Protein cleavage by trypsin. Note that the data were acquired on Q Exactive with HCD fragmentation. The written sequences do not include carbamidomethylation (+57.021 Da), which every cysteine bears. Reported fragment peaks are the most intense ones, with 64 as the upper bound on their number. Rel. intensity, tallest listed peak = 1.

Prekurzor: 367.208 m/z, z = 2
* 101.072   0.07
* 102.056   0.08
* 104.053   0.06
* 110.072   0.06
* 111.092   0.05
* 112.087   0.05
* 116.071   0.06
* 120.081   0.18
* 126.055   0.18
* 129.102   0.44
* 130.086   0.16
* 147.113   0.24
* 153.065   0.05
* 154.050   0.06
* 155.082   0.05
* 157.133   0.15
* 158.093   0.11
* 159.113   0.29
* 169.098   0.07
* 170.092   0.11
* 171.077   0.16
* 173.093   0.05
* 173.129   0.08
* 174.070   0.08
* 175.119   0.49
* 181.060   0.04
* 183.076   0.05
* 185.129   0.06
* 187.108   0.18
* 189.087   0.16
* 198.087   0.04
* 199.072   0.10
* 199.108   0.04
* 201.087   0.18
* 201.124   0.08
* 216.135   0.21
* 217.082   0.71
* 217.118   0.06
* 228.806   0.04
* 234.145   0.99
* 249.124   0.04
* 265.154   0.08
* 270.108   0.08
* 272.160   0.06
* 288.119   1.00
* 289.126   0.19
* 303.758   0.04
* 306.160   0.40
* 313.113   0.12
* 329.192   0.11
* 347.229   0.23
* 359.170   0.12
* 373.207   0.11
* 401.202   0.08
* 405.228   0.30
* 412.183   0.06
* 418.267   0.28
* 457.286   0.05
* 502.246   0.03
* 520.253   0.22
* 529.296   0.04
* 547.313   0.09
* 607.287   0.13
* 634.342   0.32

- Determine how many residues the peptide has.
  It contains 7 residues.

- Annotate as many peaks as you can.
  147.113 (y1); 234.145 (y2); 347.229 (y3); 418.267 (y4); 547.313 (y5); 634.342 (y6); 187.108 (b2); 129.102 (y1-H2O); 130.086 (y1-NH3); 216.135 (y2-H2O); 217.118 (y2-NH3); 201.124 (y4-NH3^2+); 529.296 (y5-H2O); 265.154 (y5-H2O^2+); 169.098 (b2-H2O); 159.113 (a2); 270.108 (int SEA-H2O); 272.160 (int AIS); 288.119 (int SEA); 401.202 (int SEAI); 102.056 (imm E)

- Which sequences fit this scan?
  VSEAISK - 0.99